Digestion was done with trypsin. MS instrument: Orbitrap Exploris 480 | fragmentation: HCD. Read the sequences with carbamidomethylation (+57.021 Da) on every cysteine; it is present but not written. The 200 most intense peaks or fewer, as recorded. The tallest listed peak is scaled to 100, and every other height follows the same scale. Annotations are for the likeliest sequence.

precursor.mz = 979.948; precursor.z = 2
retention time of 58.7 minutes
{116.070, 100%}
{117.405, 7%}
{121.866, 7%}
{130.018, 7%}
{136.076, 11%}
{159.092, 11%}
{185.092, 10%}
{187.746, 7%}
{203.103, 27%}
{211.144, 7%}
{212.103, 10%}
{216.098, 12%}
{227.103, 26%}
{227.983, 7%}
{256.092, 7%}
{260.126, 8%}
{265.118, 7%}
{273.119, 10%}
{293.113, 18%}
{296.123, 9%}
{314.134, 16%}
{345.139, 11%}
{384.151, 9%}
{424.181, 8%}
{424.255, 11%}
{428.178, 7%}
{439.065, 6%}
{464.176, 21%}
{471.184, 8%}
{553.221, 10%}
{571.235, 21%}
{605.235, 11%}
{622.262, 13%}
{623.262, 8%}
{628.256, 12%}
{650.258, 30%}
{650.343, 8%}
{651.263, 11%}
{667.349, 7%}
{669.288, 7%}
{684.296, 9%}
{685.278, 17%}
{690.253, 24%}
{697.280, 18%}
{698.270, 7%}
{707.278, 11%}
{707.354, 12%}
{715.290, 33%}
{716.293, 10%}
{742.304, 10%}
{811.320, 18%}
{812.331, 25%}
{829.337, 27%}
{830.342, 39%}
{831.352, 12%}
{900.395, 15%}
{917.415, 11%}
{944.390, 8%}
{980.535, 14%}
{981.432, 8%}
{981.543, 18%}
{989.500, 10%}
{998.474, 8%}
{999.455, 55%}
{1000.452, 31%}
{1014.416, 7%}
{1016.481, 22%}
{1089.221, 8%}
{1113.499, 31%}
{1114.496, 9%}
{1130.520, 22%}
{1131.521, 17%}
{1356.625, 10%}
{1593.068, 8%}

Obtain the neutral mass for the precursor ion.
Take the m/z, subtract 1.00728, multiply what remains by 2, and you get 1957.881 Da.

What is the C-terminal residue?
Proline, symbol P.

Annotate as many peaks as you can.
116.070: y1; 136.076: immonium Y; 159.092: immonium W; 185.092: y2-18; 203.103: y2; 211.144: PL internal; 212.103: NP internal; 216.098: SQ internal; 227.103: PE internal; 260.126: y3; 265.118: a2; 273.119: QGS internal; 293.113: b2; 296.123: PES-18 internal; 314.134: PES internal; 345.139: ESQ internal; 424.255: PLVN internal; 428.178: NPES internal; 464.176: b4; 622.262: a5; 623.262: a5 M+1; 650.258: b5; 651.263: b5 M+1; 690.253: b6-17; 707.278: b6; 715.290: y7-17; 716.293: y7-17 M+1; 900.395: b8-17; 917.415: b8; 998.474: b9-18; 999.455: b9-17; 1000.452: b9-17 M+1; 1016.481: b9; 1113.499: b10-17; 1114.496: b10-17 M+1; 1130.520: b10; 1131.521: b10 M+1; 1356.625: b12

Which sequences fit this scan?
1) YEGNWGPLVNPESQQGSP (firm)

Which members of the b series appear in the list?
b2, b4, b5, b6, b8, b9, b10 and b12.

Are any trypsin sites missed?
No missed cleavages.